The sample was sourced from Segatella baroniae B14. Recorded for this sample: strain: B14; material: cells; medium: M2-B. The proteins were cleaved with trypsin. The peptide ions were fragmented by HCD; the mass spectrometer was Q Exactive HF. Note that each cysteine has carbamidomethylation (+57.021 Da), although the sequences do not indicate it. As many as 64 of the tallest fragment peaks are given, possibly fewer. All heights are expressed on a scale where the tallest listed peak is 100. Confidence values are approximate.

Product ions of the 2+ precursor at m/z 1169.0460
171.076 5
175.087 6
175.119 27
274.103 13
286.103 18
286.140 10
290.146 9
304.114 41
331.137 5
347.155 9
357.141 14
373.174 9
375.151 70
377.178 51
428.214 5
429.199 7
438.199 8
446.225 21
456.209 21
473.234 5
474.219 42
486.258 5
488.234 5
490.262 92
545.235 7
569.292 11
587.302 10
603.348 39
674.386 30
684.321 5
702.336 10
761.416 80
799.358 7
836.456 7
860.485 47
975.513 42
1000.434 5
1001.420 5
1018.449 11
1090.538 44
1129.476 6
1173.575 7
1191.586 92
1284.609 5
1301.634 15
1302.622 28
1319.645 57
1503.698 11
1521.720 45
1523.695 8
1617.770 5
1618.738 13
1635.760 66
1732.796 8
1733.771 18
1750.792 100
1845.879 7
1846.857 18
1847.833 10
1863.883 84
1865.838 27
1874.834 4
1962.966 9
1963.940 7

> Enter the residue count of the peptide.
Its length is 21 residues.

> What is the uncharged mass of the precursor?
From (m/z − 1.00728) × 2 we get 2336.077 Da.

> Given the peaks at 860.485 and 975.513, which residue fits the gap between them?
It works out to 115.028, which fits aspartate (D) (residue mass 115.027).

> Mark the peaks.
175.119 y1 +R; 290.146 y2 +D; 377.178 y3 +S; 490.262 y4 +L; 603.348 y5 +I; 674.386 y6 +A; 761.416 y7 +S; 860.485 y8 +V; 975.513 y9 +D; 1090.538 y10 +D; 1191.586 y11 +T; 1319.645 y12 +Q; 1521.720 y13 +W(ox); 1635.760 y14 +N; 1750.792 y15 +D; 1863.883 y16 +L; 304.114 b3 +TSD; 375.151 b4 +A; 474.219 b5 +V; 587.302 b6 +L; 702.336 b7 +D; 1018.449 b9 +NW(ox); 1847.833 b17; 473.234 y4-NH3; 1173.575 y11-H2O; 1301.634 y12-H2O; 1302.622 y12-NH3; 1503.698 y13-H2O; 1618.738 y14-NH3; 1733.771 y15-NH3; 1845.879 y16-H2O; 1846.857 y16-NH3; 171.076 b2-H2O; 286.103 b3-H2O; 357.141 b4-H2O; 456.209 b5-H2O; 569.292 b6-H2O; 684.321 b7-H2O; 1000.434 b9-H2O; 1001.420 b9-NH3; 1129.476 b10-NH3; 347.155 a4; 446.225 a5; 274.103 internal SDA; 286.140 internal DAV; 373.174 internal SDAV; 545.235 internal LDNW(ox)

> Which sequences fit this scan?
1) TSDAVLDNW(ox)QTDDVSAILSDR	90%

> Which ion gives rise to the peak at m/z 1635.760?
You are looking at y14 at m/z 1635.760, which corresponds to the last 14 residues (NWQTDDVSAILSDR), charge 1+.